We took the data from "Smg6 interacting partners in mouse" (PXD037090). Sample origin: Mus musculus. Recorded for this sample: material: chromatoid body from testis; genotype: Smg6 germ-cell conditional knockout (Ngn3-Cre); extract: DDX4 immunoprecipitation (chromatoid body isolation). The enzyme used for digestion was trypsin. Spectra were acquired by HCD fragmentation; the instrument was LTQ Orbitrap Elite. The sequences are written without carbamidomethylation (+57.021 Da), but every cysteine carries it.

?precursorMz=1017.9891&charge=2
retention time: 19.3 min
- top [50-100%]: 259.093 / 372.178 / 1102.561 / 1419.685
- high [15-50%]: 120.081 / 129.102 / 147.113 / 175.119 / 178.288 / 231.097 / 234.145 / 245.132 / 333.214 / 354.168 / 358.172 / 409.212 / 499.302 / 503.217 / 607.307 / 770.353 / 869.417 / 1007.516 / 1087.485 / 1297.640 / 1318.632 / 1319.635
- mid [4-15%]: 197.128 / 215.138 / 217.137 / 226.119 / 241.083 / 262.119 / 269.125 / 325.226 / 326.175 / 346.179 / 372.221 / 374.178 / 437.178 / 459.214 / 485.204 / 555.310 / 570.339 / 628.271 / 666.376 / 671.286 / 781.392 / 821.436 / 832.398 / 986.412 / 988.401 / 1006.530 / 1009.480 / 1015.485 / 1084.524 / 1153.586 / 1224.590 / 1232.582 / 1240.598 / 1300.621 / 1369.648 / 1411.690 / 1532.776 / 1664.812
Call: EEIMITSEPSHDSFVVSK (0.99)
Mods: none; Molecular formula: C88H139N21O32S; Calculated monoisotopic mass: 2033.9616 Da; Intensity explained: 60%; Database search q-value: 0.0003; Source protein: Testicular spindle-associated protein SHCBP1L (Shcbp1l, Q3TTP0); Position in protein: 437-454; Species: Mus musculus; Observed mass: 2033.964 Da; Residues whose order the peaks leave open: S7-E8, P9-D12, S13-V15
Fragment ions: imm. F 120.081, y1-H2O 129.102, y1 147.113, int(IT-H2O) 197.128, int(IT) 215.138, int(IM-CO) 217.137, a2 231.097, y2 234.145, b2-H2O 241.083, int(IM) 245.132, b2 259.093, y3 333.214, int(MIT) 346.179, b3-H2O 354.168, b3 372.178, int(EIM) 374.178, int(PSHD) 437.178, b4-H2O 485.204, b4 503.217, y11-H2O^2 607.307, y6 666.376, y15^2 832.398, prec-NH3^2 1009.480, y10 1102.561, y12-H2O 1300.621, y12 1318.632, y12+i 1319.635, y13 1419.685, y14 1532.776
Looks chimeric with: GNFGGSFAGSFGGAGGHAPGVAR, 2+, precursor 1017.98. Ions: y1 175.119, y5 499.302, y6 570.339, y9 821.436, y13 1153.586, y15 1297.640